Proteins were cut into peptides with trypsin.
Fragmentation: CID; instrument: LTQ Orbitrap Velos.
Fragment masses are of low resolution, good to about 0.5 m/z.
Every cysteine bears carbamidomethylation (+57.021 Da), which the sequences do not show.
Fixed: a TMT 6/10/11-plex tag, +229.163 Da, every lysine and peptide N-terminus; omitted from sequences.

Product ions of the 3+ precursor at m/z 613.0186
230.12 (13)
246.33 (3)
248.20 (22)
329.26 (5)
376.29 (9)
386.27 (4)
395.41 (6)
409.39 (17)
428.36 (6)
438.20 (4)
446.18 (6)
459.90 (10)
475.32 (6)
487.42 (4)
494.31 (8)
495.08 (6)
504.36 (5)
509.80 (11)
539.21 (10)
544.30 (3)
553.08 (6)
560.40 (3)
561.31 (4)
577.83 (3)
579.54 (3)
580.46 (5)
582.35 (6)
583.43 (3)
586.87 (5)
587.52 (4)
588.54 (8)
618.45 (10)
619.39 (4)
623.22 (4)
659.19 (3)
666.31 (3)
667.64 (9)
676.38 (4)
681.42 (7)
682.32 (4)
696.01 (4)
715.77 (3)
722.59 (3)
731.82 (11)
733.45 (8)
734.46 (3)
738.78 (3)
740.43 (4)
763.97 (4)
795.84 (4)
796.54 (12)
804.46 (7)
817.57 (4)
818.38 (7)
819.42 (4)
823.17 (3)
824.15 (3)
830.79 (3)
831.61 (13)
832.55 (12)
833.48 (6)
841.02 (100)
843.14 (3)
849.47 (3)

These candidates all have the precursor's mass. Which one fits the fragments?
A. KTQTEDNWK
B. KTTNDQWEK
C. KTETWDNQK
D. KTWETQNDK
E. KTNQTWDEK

Result: C, KTETWDNQK. Compare the matched b and y ions: 4 for A, 6 for B, 11 for C, 7 for D and 3 for E.

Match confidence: near certain
Marked peaks: 376.29: y1 | 409.39: b3 2+ | 459.90: b4 2+ | 504.36: y2 | 587.52: b1 | 618.45: y3 | 619.39: y3 M+1 | 667.64: b7 2+ | 731.82: b8 2+ | 733.45: y4 | 734.46: y4 M+1 | 817.57: b3